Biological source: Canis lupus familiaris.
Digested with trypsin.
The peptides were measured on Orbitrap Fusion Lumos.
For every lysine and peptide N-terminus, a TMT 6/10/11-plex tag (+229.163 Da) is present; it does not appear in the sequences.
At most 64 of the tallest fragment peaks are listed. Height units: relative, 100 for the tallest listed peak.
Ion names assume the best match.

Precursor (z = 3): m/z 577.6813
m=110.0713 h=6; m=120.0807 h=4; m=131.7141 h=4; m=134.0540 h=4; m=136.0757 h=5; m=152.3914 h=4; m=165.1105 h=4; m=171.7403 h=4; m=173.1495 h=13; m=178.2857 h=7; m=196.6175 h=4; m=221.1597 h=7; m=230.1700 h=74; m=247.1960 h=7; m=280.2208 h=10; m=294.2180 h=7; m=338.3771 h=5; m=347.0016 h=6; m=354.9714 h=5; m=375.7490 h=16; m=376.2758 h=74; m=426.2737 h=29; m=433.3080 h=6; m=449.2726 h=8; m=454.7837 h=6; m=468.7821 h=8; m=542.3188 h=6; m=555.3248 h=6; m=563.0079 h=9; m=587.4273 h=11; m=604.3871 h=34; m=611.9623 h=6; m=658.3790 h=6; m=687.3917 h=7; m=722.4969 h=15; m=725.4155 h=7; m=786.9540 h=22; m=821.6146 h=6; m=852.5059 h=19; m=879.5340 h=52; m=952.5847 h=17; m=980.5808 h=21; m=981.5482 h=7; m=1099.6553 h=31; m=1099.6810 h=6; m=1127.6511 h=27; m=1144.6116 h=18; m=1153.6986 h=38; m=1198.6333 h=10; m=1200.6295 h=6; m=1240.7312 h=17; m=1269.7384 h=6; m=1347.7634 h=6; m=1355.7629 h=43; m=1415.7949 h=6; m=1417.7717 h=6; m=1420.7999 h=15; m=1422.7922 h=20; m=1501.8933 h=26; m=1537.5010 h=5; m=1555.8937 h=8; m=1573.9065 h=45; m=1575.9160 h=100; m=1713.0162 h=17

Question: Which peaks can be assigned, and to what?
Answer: 376.2758 (y1 +K), 604.3871 (y3 +LD), 852.5059 (y5 +TF), 981.5482 (y6 +E), 1144.6116 (y7 +Y), 587.4273 (b1 +K), 294.2180 (b1++), 375.7490 (b2++ +Y), 879.5340 (b3 +E), 980.5808 (b4 +T), 1127.6511 (b5 +F), 1240.7312 (b6 +L), 1355.7629 (b7 +D), 555.3248 (b5-H2O++), 722.4969 (a2), 952.5847 (a4), 1099.6553 (a5), 120.0807 (immonium F), 136.0757 (immonium Y), 230.1700 (intact tag)

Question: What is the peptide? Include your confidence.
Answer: KYETFLDK
Confidence in the match: 99%
Lower-ranked matches: nothing close

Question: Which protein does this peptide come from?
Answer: Serine/threonine-protein kinase TBK1 (TBK1, A0A8C0N3M4), residues 608 to 615.